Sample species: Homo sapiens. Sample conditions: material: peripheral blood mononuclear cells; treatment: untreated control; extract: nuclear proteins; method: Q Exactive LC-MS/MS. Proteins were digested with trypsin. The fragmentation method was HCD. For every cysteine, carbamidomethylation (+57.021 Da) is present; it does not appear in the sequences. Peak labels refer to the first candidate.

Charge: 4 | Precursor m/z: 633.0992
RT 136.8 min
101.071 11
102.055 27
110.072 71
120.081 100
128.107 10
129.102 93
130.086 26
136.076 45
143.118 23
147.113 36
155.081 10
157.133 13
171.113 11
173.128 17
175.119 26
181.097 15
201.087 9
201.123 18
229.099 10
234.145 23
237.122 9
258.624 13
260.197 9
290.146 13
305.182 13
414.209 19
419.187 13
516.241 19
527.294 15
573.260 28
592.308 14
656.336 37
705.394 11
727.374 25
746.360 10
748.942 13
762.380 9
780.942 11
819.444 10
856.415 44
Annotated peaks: 101.07 (Imm-Q) | 102.06 (Imm-E) | 129.10 (y1-H2O) | 130.09 (y1-NH3) | 147.11 (y1) | 201.12 (y4-NH3++) | 234.15 (y2) | 305.18 (y3) | 414.21 (b3) | 527.29 (b4) | 656.34 (b5) | 727.37 (b6) | 748.94 (y14-CH4SO++) | 780.94 (y14++) | 856.42 (b7)
Match: RQELEAELAKVRAEM(ox)EVLLASK [very likely]
Precursor mass error: +1.8 ppm | Explained intensity: 44% | Neutral mass: 2528.368 Da